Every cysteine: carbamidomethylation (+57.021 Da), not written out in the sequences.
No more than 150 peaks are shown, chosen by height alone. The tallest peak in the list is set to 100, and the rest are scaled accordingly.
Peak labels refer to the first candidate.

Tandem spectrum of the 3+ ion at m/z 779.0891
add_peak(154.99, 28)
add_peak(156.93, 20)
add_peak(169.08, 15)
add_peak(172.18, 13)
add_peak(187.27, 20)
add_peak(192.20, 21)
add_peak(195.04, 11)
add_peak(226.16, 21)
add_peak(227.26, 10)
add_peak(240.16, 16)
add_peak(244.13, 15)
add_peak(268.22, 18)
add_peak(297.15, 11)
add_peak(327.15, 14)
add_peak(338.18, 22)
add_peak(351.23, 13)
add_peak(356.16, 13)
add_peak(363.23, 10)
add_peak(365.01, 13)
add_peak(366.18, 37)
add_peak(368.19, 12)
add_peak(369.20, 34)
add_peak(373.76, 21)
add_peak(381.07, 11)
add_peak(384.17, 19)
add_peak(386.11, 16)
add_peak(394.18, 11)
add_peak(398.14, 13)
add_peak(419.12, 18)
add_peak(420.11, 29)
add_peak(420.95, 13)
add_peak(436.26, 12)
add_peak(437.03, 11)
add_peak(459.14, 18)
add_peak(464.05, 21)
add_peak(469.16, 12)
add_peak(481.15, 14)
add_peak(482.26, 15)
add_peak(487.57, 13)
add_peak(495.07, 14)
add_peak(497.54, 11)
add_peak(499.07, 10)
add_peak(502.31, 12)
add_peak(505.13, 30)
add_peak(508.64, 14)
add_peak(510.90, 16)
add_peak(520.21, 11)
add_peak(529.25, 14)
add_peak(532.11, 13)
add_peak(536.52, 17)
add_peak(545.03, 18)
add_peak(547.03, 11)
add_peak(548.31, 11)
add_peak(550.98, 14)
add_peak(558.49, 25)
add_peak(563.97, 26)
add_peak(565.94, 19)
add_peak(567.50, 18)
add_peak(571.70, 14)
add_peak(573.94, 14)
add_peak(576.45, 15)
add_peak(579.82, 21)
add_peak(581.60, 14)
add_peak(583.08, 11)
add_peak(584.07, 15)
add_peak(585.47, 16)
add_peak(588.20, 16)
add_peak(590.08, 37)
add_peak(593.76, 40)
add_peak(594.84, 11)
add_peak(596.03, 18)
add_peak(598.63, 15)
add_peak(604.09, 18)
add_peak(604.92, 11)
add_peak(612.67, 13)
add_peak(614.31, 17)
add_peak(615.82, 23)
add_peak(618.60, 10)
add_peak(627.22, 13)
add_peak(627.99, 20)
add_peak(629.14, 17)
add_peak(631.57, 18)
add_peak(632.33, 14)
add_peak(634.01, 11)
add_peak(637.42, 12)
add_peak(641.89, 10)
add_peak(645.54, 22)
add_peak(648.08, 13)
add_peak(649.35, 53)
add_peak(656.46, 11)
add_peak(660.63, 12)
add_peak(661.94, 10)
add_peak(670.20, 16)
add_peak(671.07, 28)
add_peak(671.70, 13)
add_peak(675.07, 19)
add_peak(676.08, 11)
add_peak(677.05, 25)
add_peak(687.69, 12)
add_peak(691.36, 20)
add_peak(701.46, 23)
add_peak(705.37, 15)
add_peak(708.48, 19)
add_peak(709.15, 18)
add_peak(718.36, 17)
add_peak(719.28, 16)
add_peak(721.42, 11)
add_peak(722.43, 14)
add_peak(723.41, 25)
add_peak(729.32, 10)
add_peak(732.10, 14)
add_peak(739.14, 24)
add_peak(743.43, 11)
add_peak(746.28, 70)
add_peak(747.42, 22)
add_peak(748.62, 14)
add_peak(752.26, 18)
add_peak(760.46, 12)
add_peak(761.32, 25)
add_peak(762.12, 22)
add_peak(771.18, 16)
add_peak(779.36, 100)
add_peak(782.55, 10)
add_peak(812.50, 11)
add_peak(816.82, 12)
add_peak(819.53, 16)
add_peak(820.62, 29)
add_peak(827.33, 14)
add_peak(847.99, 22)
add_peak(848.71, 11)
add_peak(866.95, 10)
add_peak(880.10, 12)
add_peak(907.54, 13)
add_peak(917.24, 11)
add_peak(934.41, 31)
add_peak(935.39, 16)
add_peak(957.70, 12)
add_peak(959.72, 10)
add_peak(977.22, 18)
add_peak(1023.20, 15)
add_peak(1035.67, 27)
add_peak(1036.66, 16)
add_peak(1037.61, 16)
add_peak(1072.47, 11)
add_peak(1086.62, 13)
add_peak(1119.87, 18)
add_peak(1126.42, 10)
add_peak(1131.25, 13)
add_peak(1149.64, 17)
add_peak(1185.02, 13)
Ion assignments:
mz,ion
420.11,y4
548.31,y5
649.35,y6
746.28,y7
373.76,y7++
934.41,y9
154.99,b2
226.16,b3
327.15,b4
384.17,b5
481.15,b6
691.36,b8
1086.62,b12
701.46,b15++
729.32,y7-NH3
747.42,y7 isotope
935.39,y9 isotope
Peptide call: PGATGPPLKPAVTLTSTPTQGESK [very high, 99%]
PTMs: none
Calculated mass: 2334.2431 Da
Mass error: +1.0 ppm
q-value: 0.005
Specificity: one end was not made by the enzyme
Stretches of unproven order: P1-G2, P7-L8, K9-V12, T13-T15, S16-T17, G21-K24

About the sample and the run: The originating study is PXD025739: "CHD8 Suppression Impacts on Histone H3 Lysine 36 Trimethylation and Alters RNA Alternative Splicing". Sample source (organism): Homo sapiens. The sample: strain: iPSC-derived neural progenitor line GM8330-8; material: nuclear fraction; treatment: CHD8 immunoprecipitation (antibody NB100-60418, C-terminal); extract: co-immunoprecipitate, in-gel trypsin digest. The proteins underwent trypsin digestion. MS2 spectra: HCD, acquired on Orbitrap Fusion. The fragment scans are low resolution (about ±0.5 m/z).